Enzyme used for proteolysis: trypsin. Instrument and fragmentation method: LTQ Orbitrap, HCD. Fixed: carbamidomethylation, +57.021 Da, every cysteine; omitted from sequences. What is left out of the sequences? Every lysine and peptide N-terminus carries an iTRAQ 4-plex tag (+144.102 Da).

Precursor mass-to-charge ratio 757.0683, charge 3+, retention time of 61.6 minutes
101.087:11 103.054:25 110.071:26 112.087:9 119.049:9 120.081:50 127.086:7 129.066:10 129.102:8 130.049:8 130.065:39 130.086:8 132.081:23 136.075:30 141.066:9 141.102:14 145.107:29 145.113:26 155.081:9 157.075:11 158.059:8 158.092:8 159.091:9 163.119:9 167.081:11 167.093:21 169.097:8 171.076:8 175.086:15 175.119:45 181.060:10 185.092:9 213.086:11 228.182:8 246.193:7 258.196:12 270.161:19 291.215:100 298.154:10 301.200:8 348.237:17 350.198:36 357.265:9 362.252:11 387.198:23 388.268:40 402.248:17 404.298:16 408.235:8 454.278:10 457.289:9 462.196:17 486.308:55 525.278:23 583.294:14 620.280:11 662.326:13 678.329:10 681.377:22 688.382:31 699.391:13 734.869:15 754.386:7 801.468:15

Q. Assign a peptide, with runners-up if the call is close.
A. LVEW[Oxidation]IIVQCGPDVGRPDR [highly likely, 90%]

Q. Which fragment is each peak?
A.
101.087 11 n/a
103.054 25 n/a
110.071 26 n/a
112.087 9 imm(R-NH3)
119.049 9 n/a
120.081 50 n/a
127.086 7 n/a
129.066 10 n/a
129.102 8 n/a
130.049 8 n/a
130.065 39 n/a
130.086 8 n/a
132.081 23 n/a
136.075 30 n/a
141.066 9 n/a
141.102 14 n/a
145.107 29 n/a
145.113 26 n/a
155.081 9 n/a
157.075 11 n/a
158.059 8 n/a
158.092 8 y1-NH3+
159.091 9 imm(W)
163.119 9 n/a
167.081 11 n/a
167.093 21 n/a
169.097 8 n/a
171.076 8 n/a
175.086 15 n/a
175.119 45 y1+
181.060 10 n/a
185.092 9 n/a
213.086 11 n/a
228.182 8 n/a
246.193 7 n/a
258.196 12 b1+
270.161 19 n/a
291.215 100 n/a
298.154 10 n/a
301.200 8 n/a
348.237 17 n/a
350.198 36 y6++
357.265 9 b2+
362.252 11 n/a
387.198 23 y3+
388.268 40 n/a
402.248 17 n/a
404.298 16 n/a
408.235 8 n/a
454.278 10 n/a
457.289 9 n/a
462.196 17 n/a
486.308 55 b3+
525.278 23 internal PDVGR
583.294 14 y5-NH3+
620.280 11 y11-NH3++
662.326 13 n/a
678.329 10 y12++
681.377 22 y6-H2O+
688.382 31 b4+
699.391 13 y6+
734.869 15 y13++
754.386 7 n/a
801.468 15 b5+

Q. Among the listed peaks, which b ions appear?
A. b1, b2, b3, b4 and b5.

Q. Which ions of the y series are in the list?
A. y1, y3, y6, y12 and y13.

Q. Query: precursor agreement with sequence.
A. The computed m/z is 757.0675; the error is therefore +1.1 ppm.